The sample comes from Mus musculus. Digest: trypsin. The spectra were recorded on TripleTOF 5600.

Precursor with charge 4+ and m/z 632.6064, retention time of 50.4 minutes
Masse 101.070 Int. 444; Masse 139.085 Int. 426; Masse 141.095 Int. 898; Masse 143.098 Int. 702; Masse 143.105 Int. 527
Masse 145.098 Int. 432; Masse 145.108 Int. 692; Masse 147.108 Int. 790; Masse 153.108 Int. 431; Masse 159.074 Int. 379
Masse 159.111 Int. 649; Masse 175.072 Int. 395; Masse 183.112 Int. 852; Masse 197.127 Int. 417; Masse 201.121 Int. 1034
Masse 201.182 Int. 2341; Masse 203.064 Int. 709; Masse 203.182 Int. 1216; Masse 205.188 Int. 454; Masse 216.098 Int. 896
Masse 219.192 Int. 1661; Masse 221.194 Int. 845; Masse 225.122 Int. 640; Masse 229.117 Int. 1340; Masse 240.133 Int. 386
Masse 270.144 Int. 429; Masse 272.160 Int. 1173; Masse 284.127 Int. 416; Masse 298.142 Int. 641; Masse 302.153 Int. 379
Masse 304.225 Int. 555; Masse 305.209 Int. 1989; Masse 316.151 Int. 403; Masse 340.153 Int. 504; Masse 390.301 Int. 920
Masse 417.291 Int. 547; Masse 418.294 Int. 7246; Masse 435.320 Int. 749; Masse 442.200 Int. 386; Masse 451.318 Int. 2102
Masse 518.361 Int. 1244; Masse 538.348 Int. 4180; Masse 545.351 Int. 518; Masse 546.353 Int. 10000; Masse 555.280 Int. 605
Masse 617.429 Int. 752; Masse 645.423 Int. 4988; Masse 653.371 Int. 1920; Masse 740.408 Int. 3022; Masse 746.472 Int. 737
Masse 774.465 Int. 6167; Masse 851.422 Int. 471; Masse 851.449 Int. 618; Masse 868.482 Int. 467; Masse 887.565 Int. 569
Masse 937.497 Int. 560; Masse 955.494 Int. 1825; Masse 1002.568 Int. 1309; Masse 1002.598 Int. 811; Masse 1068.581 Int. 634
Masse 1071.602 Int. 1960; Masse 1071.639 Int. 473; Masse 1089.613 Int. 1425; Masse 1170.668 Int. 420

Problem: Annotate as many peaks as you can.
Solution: imm Q (101.070); int TG (159.074); int DS-28 (175.072); int VT-18 (183.112); int VT (201.121); int DS (203.064); int SQ (216.098); int VE (229.117); int TGL (272.160); int LDS-18 (298.142); int LDS (316.151); a1 (390.301); b1 (418.294); y1 (451.318); a2 (518.361); y2 (538.348); b2 (546.353); a3 (617.429); b3 (645.423); y3 (653.371); y4 (740.408); a4 (746.472); b4 (774.465); y5-17 (851.449); y5 (868.482); b5 (887.565); y6-18 (937.497); y6 (955.494); b6 (1002.568); y7 (1068.581); b7-18 (1071.602); b7 (1089.613); b8-18 (1170.668)

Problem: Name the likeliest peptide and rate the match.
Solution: (itraq8)-LQVELDSVTGLLSQSDSK(itraq8) (99%)

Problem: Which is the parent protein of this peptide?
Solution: Myosin-9 (Myh9, Q8VDD5), residues 1278 to 1295.

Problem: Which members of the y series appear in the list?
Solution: y1, y2, y3, y4, y5, y6 and y7.